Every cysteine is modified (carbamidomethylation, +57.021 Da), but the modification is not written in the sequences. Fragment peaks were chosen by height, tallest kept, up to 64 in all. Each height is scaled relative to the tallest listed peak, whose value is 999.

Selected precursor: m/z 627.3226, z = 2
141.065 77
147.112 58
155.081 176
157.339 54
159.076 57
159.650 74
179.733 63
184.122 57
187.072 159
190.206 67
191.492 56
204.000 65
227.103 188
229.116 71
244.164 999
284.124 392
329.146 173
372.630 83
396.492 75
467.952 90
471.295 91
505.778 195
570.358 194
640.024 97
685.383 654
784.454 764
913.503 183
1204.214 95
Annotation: 244.164 = y2; 784.454 = y7; 685.383 = y6; 284.124 = internal-EGP; 505.778 = y9^2+; 570.358 = y5; 227.103 = internal-PE; 913.503 = y8; 155.081 = internal-GP; 329.146 = internal-DVN; 187.072 = b2; 471.295 = y4; 229.116 = internal-EV; 147.112 = y1; 159.076 = a2
Best match: GEGPEVDVNLPK, probability 99%
Molecular formula: C54H88N14O20
Theoretical neutral mass: 1252.6299 Da
Error: +0.6 ppm
Intensity explained: 82%
Backbone bonds with an ion: 9 of 11
Protein: Neuroblast differentiation-associated protein AHNAK (AHNAK, Q09666)
Residues whose order the peaks leave open: G1-E2, N9-L10

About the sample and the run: Organism(s): Homo sapiens. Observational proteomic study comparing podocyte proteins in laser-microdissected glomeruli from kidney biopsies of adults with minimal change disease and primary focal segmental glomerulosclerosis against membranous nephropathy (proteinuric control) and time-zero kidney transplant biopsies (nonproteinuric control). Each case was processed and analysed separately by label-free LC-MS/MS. Experimental condition: material: kidney glomeruli (laser-microdissected, FFPE biopsy); clinical group: minimal change disease. The peptides come from proteins digested with trypsin. Tandem mass spectra were obtained on Q Exactive.